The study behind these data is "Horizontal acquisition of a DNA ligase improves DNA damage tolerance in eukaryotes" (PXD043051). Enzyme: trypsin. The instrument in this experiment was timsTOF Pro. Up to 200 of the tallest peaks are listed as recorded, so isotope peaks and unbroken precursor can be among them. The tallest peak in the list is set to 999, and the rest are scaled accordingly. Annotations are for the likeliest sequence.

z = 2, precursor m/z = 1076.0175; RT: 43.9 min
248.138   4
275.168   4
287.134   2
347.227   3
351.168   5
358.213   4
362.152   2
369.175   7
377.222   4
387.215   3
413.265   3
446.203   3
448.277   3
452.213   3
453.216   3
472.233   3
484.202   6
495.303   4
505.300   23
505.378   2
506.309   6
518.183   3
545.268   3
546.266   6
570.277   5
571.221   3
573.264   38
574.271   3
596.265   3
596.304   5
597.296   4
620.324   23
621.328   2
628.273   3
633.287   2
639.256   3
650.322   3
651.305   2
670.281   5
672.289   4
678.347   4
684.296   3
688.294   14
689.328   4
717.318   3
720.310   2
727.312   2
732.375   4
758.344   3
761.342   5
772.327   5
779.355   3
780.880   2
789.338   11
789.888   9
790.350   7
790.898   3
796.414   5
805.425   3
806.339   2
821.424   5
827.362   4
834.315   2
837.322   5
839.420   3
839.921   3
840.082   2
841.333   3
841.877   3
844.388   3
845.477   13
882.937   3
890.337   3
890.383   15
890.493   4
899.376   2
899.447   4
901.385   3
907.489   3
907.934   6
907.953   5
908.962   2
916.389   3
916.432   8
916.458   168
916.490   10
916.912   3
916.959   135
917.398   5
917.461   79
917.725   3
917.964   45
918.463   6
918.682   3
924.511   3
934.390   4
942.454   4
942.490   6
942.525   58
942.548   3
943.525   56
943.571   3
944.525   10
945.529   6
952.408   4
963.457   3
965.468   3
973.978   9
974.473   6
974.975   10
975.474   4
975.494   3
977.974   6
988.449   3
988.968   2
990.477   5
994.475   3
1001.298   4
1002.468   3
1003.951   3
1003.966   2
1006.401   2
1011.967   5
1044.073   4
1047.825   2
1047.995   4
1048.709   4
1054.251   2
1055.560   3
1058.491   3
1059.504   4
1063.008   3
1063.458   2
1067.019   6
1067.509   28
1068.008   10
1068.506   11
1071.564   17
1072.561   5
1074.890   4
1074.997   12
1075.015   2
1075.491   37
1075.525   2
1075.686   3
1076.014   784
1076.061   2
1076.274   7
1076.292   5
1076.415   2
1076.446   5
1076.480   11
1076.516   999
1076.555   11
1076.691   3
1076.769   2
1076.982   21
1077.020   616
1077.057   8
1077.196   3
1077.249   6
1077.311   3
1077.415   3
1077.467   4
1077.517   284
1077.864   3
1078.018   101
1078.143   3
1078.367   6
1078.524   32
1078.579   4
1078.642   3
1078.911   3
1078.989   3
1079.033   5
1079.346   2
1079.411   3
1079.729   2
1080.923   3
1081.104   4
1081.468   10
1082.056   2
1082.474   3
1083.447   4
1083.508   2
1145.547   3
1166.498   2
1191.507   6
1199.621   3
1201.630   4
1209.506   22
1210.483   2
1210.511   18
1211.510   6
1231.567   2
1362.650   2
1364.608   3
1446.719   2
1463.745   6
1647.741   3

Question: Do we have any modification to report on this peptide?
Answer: Negative.

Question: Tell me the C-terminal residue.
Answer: Lysine, K.

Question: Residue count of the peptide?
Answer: Residue count: 20.

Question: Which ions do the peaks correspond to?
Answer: 347.23 [y3] | 448.28 [y4] | 505.30 [y5] | 620.32 [y6] | 845.48 [y8] | 942.53 [y9] | 1071.56 [y10] | 1199.62 [y11] | 1463.75 [y13] | 732.38 [y13^2] | 789.89 [y14^2] | 839.42 [y15^2] | 916.46 [y17^2] | 973.98 [y18^2] | 573.26 [b6] | 688.29 [b7] | 789.34 [b8] | 952.41 [b9] | 1209.51 [b11] | 924.51 [y9-18] | 1446.72 [y13-17] | 780.88 [y14-18^2] | 907.95 [y17-17^2] | 965.47 [y18-17^2] | 670.28 [b7-18] | 934.39 [b9-18] | 1191.51 [b11-18] | 545.27 [a6] | 761.34 [a8] | 1067.02 [parent-18^2] | 1067.51 [parent-17^2] | 1076.01 [parent^2] | 369.18 [int. DPGV] | 452.21 [int. QEPP] | 596.30 [int. PPKDGT] | 633.29 [int. PGVDTY] | 574.27 [b6 13C] | 621.33 [y6 13C] | 839.92 [y15^2 13C] | 916.96 [y17^2 13C] | 917.46 [y17^2 13C2] | 917.96 [y17^2 13C3] | 943.53 [y9 13C] | 944.53 [y9 13C2] | 945.53 [y9 13C3] | 974.47 [y18^2 13C] | 974.98 [y18^2 13C2] | 975.47 [y18^2 13C3] | 1068.01 [parent-17^2 13C] | 1068.51 [parent-17^2 13C2] | 1072.56 [y10 13C] | 1210.51 [b11 13C] | 1211.51 [b11 13C2]

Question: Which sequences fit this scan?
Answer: GFDPGVDTYQEPPKDGTSLK
Match confidence: confident

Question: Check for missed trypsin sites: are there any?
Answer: 1 (after K14).

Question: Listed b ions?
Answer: b6, b7, b8, b9 and b11.

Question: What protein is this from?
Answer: Aconitate hydratase, mitochondrial (EDS130_LOCUS23661, A0A813Y225, Adineta ricciae), residues 549 to 568 (other genes whose proteins hold it: 1).